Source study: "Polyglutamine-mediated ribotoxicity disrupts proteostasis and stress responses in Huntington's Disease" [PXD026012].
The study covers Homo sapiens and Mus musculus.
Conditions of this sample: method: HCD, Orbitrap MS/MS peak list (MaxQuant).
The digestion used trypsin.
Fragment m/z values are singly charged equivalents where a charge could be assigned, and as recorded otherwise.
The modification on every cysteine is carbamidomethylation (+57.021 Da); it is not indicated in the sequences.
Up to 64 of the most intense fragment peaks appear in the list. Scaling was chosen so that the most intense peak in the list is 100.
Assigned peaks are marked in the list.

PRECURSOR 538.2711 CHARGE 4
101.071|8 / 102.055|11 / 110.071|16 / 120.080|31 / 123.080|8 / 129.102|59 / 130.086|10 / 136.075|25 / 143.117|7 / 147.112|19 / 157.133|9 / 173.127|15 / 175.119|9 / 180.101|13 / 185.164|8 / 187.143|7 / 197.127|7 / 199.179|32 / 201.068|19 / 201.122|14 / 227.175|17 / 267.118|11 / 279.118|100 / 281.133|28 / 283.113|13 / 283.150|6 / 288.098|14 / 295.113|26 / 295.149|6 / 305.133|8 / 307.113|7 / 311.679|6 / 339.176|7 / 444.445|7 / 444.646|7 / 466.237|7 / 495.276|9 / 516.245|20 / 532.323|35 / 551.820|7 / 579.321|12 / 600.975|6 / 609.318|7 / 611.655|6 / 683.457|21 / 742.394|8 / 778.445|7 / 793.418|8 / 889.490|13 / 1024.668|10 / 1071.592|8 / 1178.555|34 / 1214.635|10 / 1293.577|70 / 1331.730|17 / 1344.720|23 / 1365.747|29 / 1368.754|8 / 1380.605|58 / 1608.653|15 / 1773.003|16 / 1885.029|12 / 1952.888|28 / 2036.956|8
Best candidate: none found